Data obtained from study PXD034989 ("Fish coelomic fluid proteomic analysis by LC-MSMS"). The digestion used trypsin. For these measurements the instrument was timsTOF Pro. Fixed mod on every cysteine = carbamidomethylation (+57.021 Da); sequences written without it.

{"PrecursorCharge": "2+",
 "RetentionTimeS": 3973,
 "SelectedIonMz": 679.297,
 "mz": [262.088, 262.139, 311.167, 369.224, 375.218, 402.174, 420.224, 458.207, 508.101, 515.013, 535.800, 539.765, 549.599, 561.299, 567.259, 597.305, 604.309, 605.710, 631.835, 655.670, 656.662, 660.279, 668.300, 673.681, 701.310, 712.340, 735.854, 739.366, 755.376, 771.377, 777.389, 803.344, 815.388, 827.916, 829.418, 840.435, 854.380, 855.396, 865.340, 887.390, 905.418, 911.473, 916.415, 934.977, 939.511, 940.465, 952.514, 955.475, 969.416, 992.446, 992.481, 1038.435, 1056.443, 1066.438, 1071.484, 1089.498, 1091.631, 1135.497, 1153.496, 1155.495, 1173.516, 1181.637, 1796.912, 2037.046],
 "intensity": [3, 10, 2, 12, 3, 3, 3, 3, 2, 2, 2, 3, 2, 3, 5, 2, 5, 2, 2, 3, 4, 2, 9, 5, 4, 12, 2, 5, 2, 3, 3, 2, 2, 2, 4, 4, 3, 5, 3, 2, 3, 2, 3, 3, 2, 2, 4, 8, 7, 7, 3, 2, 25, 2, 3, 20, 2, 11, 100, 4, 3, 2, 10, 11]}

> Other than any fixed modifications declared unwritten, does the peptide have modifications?
Yes. Modification(s): oxidation on M8.

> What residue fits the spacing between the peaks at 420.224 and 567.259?
Here the gap is 147.035, a match for methionine (M) with oxidation with its residue mass of 147.035.

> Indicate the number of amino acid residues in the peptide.
11 residues long.

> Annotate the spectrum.
| m/z | ion |
|---|---|
| 420.224 | y3 |
| 567.259 | y4 |
| 604.309 | y5-CH4SO |
| 668.300 | y5 |
| 854.380 | y6 |
| 905.418 | y7-CH4SO |
| 969.416 | y7 |
| 992.446 | y8-CH4SO |
| 1038.435 | y8-H2O |
| 1056.443 | y8 |
| 1089.498 | y9-CH4SO |
| 1135.497 | y9-H2O |
| 1153.496 | y9 |

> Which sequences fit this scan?
GFPSDWTM(+15.99)SWK [secure, 99%]

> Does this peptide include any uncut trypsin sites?
No missed sites.

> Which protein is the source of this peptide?
Ig-like domain-containing protein (A0A8C7SVL1, Oncorhynchus mykiss), residues 118 to 128; number of other genes with the same peptide: 28.

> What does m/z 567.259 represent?
The peak at m/z 567.259 comes from y4, that is, the last 4 residues (MSWK), charge 1+.